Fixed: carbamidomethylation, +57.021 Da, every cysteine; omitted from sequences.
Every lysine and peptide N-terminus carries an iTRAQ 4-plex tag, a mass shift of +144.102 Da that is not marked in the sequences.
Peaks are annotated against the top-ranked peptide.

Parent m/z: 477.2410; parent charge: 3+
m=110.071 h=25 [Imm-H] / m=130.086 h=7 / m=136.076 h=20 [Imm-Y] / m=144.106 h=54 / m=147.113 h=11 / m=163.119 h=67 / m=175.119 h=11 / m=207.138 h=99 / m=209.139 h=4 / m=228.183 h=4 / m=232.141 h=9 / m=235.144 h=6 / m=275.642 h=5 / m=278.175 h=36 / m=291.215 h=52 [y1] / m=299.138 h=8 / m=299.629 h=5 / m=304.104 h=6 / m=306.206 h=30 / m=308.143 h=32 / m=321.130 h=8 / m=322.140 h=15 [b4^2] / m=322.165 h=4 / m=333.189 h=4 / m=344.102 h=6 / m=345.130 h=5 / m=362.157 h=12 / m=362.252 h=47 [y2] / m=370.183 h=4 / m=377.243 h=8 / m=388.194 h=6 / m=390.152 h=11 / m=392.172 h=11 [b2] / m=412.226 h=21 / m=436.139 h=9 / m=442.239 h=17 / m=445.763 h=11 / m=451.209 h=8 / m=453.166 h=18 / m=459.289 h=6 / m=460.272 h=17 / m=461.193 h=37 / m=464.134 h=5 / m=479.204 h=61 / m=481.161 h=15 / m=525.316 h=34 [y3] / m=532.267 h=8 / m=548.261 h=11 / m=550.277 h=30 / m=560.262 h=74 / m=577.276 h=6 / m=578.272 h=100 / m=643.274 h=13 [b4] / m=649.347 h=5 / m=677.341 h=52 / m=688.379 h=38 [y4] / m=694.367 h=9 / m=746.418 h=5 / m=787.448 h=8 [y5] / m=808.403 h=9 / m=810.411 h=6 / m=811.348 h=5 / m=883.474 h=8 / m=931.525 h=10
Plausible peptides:
#1 CSNHVYYAK - very high, 98%
Elemental formula: C58[13C]6H96N16[15N]2O17S
Theoretical neutral mass: 1428.7064 Da
Precursor error: -3.6 ppm
Share of listed intensity explained: 20%
Source protein: Acrosin-binding protein (Acrbp, Q3V140)
Order not shown by the fragments: C1-S2, N3-H4

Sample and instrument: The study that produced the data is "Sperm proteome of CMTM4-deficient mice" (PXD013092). The sample material stems from Mus musculus. The enzyme used for digestion was trypsin. Run on Q Exactive.